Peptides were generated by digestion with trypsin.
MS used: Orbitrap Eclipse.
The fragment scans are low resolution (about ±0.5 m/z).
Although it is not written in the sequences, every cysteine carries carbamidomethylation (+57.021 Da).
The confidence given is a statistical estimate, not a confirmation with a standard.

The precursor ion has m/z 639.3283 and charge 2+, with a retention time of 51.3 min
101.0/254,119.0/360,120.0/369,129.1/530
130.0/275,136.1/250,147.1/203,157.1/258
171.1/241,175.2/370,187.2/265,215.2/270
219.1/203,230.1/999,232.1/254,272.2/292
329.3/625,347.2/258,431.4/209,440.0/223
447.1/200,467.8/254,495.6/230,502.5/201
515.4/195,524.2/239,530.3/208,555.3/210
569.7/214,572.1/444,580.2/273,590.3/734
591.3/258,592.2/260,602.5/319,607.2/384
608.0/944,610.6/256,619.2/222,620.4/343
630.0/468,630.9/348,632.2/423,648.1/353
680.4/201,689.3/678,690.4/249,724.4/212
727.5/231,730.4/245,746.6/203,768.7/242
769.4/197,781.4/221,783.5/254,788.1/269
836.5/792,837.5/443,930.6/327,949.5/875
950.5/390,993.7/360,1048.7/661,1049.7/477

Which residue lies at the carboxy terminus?
R, arginine.

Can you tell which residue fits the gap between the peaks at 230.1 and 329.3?
The gap comes to 99.2. The residue that fits is valine (V), residue mass 99.1.

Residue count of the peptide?
Length: 12 residues.

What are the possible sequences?
TQVLFVGADDGR, probability 0.99

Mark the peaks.
230.1 = b2, 949.5 = y9, 836.5 = y8, 590.3 = y6, 689.3 = y7, 1048.7 = y10, 329.3 = b3, 1049.7 = y10 iso1, 837.5 = y8 iso1, 950.5 = y9 iso1, 175.2 = y1, 120.0 = immonium F, 215.2 = y2-NH3, 591.3 = y6 iso1, 157.1 = y1-H2O, 347.2 = y3, 232.1 = y2, 690.4 = y7 iso1, 727.5 = b7-H2O

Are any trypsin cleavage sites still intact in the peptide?
No, none.